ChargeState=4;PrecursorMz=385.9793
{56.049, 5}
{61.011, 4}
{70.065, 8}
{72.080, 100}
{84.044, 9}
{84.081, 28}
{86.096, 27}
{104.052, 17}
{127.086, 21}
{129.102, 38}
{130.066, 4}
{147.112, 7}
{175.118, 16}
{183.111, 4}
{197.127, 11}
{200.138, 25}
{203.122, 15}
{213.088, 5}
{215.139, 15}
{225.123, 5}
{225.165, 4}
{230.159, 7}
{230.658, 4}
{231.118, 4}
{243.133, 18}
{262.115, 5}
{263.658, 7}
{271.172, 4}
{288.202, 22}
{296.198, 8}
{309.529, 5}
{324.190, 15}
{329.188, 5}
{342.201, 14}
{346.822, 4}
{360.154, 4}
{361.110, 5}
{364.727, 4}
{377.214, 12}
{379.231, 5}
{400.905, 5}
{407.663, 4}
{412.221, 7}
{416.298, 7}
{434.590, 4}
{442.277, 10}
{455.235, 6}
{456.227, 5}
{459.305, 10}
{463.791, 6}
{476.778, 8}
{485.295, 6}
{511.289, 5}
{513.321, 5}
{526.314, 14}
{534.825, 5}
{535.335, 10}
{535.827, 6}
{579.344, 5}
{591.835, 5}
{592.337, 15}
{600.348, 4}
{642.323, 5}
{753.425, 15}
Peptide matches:
  ELVMVAKPDVK(carb)LR (prob. 85%)
Chemical formula: C68H121N19O19S
Theoretical neutral mass: 1539.8807 Da
Precursor mass error: +4.8 ppm
Backbone bonds with an ion: 7 of 12
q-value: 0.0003
Taxon: Haloferax mediterranei
Measured neutral mass: 1539.888 Da
Peaks accounted for: y1 175.118, y2 288.202, y3 459.305, y3 2+ 230.159, y8 2+ 485.295, y9 2+ 534.825, y10 2+ 600.348, b2 243.133, b3 342.201, y2-NH3 271.172, y3-NH3 442.277, y8-NH3 2+ 476.778, y9-NH3 2+ 526.314, y10-NH3 2+ 591.835, b2-H2O 225.123, b3-H2O 324.190, b4-H2O 455.235, b7-H2O 753.425, b7-H2O 2+ 377.214, a2 215.139, int(AK) 200.138, int(PD) 213.088, int(AKPD) 412.221, Imm-P 70.065, Imm-V 72.080, Imm-E-H2O 84.044, Imm-K-NH3 84.081, Imm-L/I 86.096, Imm-M 104.052

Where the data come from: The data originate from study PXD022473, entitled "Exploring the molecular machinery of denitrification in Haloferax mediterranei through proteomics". The sample analysed here came from Haloferax mediterranei ATCC 33500. Conditions of this sample: strain: R-4 (ATCC 33500); material: membrane fraction (detergent micelles); genotype: wild type; treatment: anaerobic with 50 mM nitrate (denitrifying); time: 6 days anaerobic incubation; medium: 20% salt water with 0.5% yeast extract; extract: Triton X-100 solubilised membrane proteins; method: reversed-phase peptide LC, positive ESI QTOF, Auto MS/MS. The proteins underwent trypsin digestion. The data were collected using CID fragmentation.